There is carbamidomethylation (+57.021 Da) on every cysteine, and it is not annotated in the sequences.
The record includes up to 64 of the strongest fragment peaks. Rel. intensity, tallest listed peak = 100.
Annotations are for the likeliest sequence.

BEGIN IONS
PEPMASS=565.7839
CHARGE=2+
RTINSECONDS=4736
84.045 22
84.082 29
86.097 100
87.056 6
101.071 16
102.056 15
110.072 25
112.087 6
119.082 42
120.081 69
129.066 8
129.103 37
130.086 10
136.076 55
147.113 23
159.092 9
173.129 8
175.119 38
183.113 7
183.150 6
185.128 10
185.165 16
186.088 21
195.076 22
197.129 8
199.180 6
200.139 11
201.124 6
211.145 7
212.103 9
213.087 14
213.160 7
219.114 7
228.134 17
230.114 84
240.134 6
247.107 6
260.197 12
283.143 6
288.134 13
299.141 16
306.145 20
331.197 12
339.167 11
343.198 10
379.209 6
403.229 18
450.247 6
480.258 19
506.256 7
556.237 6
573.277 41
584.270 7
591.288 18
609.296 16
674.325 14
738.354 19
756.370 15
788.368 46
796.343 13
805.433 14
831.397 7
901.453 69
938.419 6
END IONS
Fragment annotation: 175.119 is y1; 573.277 is y4; 674.325 is y5; 788.368 is y6; 901.453 is y7; 230.114 is b2; 343.198 is b3; 506.256 is y8-H2O^2; 212.103 is b2-H2O; 213.087 is b2-NH3; 84.045 is imm. Q-NH3; 86.097 is imm. L/I; 87.056 is imm. N; 101.071 is imm. Q; 112.087 is imm. R-NH3; 159.092 is imm. W
Peptide matches:
1. TQLNTPWDR: 99%
PTMs: none
Chemical formula: C49H75N15O16
Theoretical neutral mass: 1129.5516 Da
Error: +1.4 ppm
Share of listed intensity explained: 40%
Backbone bonds with an ion: 5 of 8
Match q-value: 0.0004
Species: Saccharomyces cerevisiae
Measured neutral mass: 1129.553 Da
Residues the ladder does not order: T1-Q2, P6-D8

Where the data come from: This one is from Saccharomyces cerevisiae. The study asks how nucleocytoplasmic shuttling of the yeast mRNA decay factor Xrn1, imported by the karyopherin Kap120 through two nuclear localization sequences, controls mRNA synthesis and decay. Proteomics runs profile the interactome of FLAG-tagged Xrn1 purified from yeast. Recorded for this sample: treatment: anti-FLAG pull-down (bait Xrn1-FLAG); extract: SDS-PAGE in-gel tryptic digest. The digesting enzyme was trypsin. The fragmentation method was HCD, and the measurements were made on Q Exactive.